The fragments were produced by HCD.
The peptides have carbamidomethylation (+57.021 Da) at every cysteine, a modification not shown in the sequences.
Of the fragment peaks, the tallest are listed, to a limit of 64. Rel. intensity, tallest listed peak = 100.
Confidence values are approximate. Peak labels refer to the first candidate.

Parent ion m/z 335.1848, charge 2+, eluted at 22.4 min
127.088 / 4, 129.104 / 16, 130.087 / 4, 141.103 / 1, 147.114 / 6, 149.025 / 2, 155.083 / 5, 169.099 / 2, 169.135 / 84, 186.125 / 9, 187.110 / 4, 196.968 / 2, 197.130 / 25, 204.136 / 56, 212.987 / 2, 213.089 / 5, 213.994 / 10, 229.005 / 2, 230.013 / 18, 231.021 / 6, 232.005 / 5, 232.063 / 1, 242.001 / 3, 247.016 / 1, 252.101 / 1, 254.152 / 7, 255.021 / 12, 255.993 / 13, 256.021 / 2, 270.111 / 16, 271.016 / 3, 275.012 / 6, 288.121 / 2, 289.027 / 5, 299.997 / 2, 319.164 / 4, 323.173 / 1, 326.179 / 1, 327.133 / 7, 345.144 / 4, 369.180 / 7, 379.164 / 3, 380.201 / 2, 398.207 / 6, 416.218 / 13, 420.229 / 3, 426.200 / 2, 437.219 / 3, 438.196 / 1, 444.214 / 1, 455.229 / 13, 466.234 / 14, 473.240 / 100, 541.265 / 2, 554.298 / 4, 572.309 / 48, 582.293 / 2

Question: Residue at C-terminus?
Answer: Lysine, K.

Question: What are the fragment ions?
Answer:
y(1) 147.114
y(2) 204.136
y(3) 319.164
y(4) 416.218
y(5) 473.240
y(6) 572.309
b(2) 197.130
b(3) 254.152
b(5) 466.234
y(1)-H2O 129.104
y(1)-NH3 130.087
y(2)-H2O 186.125
y(2)-NH3 187.110
y(4)-H2O 398.207
y(5)-H2O 455.229
y(6)-H2O 554.298
a(2) 169.135
p-H2O(2+) 326.179
int(GP-CO) 127.088
int(GP) 155.083
int(PD) 213.089
int(GPD) 270.111
int(GPDG) 327.133
int(VGPD) 369.180

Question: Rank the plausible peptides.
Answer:
1. PVGPDGK, high, 99%

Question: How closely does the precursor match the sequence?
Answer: +8.5 ppm, based on a calculated m/z of 335.1819.

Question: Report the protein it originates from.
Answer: Major vault protein (MVP, Q14764), residues 287 to 293.

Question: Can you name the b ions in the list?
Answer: b2, b3 and b5.